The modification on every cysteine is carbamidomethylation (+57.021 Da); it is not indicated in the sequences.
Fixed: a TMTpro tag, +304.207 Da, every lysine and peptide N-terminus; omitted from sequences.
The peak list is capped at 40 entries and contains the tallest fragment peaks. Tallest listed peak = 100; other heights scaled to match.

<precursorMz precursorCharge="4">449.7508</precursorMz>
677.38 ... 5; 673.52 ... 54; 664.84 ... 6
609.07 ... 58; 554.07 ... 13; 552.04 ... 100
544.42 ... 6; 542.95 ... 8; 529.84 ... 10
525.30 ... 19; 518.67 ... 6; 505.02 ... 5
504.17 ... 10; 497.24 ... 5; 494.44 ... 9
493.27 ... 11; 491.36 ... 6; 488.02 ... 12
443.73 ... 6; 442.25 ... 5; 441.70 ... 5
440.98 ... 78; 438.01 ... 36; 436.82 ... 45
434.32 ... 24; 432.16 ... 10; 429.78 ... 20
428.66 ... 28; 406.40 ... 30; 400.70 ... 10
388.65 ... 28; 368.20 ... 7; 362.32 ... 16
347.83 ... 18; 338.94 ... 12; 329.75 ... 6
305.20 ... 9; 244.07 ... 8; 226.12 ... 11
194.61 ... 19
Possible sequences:
* GEERPTQNEK [99%]
Modifications: only the fixed ones | Calculated monoisotopic mass: 1794.9721 Da | Measured neutral mass: 1794.974 Da | Order taken from the database: E3-R4, P5-T6
Peak assignments:
* 226.12 = y1++
* 347.83 = y3++
* 362.32 = b1
* 388.65 = b4++
* 434.32 = y1-NH3
* 488.02 = b6++
* 491.36 = b2
* 542.95 = b7-H2O++
* 552.04 = b7++
* 609.07 = b8++
* 673.52 = b9++
* 677.38 = y3-NH3

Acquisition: This one is from Mus musculus. Half retinas extracted in methanol:acetonitrile:water, protein pellets resolubilized, reduced, alkylated, trypsin digested, C18 cleaned, TMTpro 16-plex labelled with pooled carrier; nanoLC 180 min on Orbitrap Eclipse with FAIMS, SPS MS3 real-time search, positive mode. Sample details: material: retina; mixed conditions: nine mouse strains at 4, 12 and 18 months, both sexes, plus pooled carrier channel. Proteolysis: trypsin. Acquired on Orbitrap Eclipse with CID. Fragment masses are of low resolution, good to about 0.5 m/z.